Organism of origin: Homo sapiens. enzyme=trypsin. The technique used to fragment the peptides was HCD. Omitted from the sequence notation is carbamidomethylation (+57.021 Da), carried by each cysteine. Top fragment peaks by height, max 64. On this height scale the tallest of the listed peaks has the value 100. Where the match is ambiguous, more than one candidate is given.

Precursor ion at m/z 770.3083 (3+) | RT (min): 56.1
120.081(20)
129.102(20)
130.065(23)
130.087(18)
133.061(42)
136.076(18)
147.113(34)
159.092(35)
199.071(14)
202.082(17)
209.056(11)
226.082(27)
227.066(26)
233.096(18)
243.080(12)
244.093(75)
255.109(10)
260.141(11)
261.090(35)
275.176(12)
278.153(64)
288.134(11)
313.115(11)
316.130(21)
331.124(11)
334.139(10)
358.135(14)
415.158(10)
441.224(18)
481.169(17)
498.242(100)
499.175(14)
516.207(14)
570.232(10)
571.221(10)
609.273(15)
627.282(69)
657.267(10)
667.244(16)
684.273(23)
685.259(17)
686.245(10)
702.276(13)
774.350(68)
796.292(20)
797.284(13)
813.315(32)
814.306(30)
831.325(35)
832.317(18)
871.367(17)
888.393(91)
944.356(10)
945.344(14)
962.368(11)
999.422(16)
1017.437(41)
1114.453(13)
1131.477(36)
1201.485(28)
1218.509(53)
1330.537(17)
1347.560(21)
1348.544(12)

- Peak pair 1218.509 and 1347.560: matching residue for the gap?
  The difference is 129.051, which corresponds to glutamate (E), residue mass 129.043.

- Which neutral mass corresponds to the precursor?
  Subtract 1.00728 from the m/z and multiply the result by 3: 2307.903 Da.

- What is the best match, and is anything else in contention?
  DQNGTWEMESNENFEGYMK
Est. probability: 0.98

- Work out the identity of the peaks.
  498.242 y4, 888.393 y7, 244.093 b2, 627.282 y5, 774.350 y6, 278.153 y2, 1218.509 y10, 1017.437 y8, 1131.477 y9, 261.090 EM internal, 159.092 imm(W), 831.325 b7, 147.113 y1, 813.315 b7-H2O, 814.306 b7-NH3, 1201.485 y10-NH3, 226.082 b2-H2O, 227.066 b2-NH3, 684.273 b6-H2O, 316.130 WE internal, 1347.560 y11, 120.081 imm(F), 129.102 y1-H2O, 130.087 y1-NH3, 233.096 EM-CO internal, 136.076 imm(Y), 202.082 SN internal, 871.367 y7-NH3, 1330.537 y11-NH3, 685.259 b6-NH3, 999.422 y8-H2O, 609.273 y5-H2O, 516.207 b5, 945.344 b8-NH3, 499.175 b5-NH3, 358.135 b3, 1114.453 y9-NH3, 243.080 EM-H2O internal, 331.124 ESN internal, 962.368 b8, 313.115 ESN-H2O internal, 288.134 TW internal, 260.141 y2-H2O, 415.158 b4, 944.356 b8-H2O, 334.139 FEG internal